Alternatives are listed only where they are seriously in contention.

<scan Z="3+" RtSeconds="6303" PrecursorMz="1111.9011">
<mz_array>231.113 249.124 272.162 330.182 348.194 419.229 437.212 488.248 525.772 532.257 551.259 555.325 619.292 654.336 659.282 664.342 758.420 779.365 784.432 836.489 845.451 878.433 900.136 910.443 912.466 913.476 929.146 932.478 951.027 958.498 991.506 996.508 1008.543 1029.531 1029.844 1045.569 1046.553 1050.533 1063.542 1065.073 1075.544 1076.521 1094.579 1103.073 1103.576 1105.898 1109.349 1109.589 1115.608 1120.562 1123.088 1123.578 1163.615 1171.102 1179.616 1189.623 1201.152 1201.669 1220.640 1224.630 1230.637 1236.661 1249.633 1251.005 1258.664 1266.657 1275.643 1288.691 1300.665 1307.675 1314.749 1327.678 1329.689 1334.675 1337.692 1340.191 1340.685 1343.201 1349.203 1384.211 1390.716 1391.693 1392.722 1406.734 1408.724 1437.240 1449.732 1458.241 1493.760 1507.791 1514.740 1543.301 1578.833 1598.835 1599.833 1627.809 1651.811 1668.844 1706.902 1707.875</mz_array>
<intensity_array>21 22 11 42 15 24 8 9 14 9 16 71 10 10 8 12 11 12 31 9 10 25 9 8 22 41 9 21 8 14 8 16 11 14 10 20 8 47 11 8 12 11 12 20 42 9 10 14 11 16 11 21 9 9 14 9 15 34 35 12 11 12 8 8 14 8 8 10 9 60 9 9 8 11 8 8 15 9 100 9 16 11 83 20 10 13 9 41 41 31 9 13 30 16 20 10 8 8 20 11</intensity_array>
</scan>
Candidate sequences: unidentified
Precursor neutral mass: 3332.681 Da

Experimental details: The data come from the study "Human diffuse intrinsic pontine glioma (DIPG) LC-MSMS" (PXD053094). organism=Homo sapiens. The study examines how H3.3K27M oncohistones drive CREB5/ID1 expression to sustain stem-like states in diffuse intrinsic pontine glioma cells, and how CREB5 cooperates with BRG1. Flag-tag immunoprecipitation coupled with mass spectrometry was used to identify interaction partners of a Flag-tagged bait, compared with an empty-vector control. Sample details: material: anti-Flag immunoprecipitate from whole-cell lysate; extract: Flag affinity pull-down, SDS-PAGE gel bands. The protease here was trypsin. MS/MS on Q Exactive HF, fragmentation by HCD.